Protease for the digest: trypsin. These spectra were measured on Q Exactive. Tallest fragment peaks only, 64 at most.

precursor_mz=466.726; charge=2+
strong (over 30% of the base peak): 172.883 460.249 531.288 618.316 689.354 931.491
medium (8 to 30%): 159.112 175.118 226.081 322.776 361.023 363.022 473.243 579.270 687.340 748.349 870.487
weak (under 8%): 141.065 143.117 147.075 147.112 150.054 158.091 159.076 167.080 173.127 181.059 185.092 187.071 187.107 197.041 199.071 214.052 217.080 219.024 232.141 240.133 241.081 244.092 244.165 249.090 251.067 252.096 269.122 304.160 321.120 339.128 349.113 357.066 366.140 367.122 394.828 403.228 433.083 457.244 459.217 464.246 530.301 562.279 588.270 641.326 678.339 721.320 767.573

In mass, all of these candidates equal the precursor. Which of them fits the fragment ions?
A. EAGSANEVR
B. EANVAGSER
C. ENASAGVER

The peptide is ENASAGVER (C). A count of matched b and y ions gives 2 for A, 3 for B and 8 for C.

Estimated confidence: very strong, 99%
Explained peaks:
460.249 → y_4
618.316 → y_6
689.354 → y_7
531.288 → y_5
175.118 → y_1
226.081 → b_2-H2O
244.092 → b_2
304.160 → y_2
403.228 → y_3
158.091 → y_1-NH3